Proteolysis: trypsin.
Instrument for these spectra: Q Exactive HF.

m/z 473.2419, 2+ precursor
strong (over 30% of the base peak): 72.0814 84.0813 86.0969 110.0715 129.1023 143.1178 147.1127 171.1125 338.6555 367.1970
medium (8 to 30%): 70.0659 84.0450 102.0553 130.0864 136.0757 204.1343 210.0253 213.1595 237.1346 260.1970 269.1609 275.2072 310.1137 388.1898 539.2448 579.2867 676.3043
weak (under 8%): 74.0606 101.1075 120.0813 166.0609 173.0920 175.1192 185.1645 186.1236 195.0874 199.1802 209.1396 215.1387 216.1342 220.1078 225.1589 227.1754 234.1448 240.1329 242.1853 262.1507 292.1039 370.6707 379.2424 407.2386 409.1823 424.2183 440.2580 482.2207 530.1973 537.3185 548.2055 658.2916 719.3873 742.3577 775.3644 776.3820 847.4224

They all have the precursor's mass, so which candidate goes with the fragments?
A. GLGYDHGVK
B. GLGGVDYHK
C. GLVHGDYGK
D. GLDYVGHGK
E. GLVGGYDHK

Answer: C
Ion matches (b and y): 5 for A, 4 for B, 13 for C, 6 for D and 6 for E.

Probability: 99%
Matched peaks: 147.1127: y(1), 204.1343: y(2), 367.1970: y(3), 482.2207: y(4), 539.2448: y(5), 676.3043: y(6), 338.6555: y(6)^2+, 775.3644: y(7), 388.1898: y(7)^2+, 171.1125: b(2), 407.2386: b(4), 579.2867: b(6), 742.3577: b(7), 129.1023: y(1)-H2O, 130.0864: y(1)-NH3, 186.1236: y(2)-H2O, 658.2916: y(6)-H2O, 143.1178: a(2), 242.1853: a(3), 379.2424: a(4), 185.1645: LV-CO internal, 195.0874: HG internal, 209.1396: VH-CO internal, 213.1595: LV internal, 237.1346: VH internal, 310.1137: HGD internal, 409.1823: VHGD internal, 72.0814: immonium V, 84.0813: immonium K-NH3, 86.0969: immonium L/I, 101.1075: immonium K, 110.0715: immonium H, 136.0757: immonium Y